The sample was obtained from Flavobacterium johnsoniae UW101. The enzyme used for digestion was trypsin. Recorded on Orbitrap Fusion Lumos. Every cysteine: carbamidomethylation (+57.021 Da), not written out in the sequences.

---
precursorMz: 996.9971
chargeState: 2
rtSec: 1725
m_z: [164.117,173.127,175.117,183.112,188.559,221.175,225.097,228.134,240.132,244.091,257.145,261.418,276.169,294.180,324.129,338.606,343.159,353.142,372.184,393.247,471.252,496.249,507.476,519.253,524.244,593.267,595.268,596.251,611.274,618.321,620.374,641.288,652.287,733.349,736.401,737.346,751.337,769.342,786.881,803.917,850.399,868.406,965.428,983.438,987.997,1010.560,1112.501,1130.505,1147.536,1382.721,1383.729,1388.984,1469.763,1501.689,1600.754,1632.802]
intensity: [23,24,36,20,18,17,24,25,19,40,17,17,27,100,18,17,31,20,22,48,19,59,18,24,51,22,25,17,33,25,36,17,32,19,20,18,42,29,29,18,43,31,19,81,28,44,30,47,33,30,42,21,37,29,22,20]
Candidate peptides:
- VTGEHSGTVN(+0.98)FKDGAVVFK, probability 0.99
Monoisotopic mass: 1991.9953 Da | Share of listed intensity explained: 68% | Organism: Flavobacterium johnsoniae | Measured neutral mass: 1991.980 Da
Peaks accounted for: 294.180 [y2]; 393.247 [y3]; 620.374 [y6]; 1010.560 [y9]; 1382.721 [y13]; 1469.763 [y14]; 803.917 [y15^2]; 524.244 [b5]; 611.274 [b6]; 769.342 [b8]; 868.406 [b9]; 983.438 [b10]; 1130.505 [b11]; 1501.689 [b15]; 1600.754 [b16]; 276.169 [y2-H2O]; 183.112 [b2-H2O]; 240.132 [b3-H2O]; 593.267 [b6-H2O]; 850.399 [b9-H2O]; 965.428 [b10-H2O]; 1112.501 [b11-H2O]; 173.127 [a2]; 496.249 [a5]; 987.997 [precursor-H2O^2]; 225.097 [int(HS)]; 228.134 [int(GAV)]; 244.091 [int(DGA)]; 324.129 [int(GEH)]; 343.159 [int(DGAV)]; 372.184 [int(KDGA)]; 1383.729 [y13 iso1]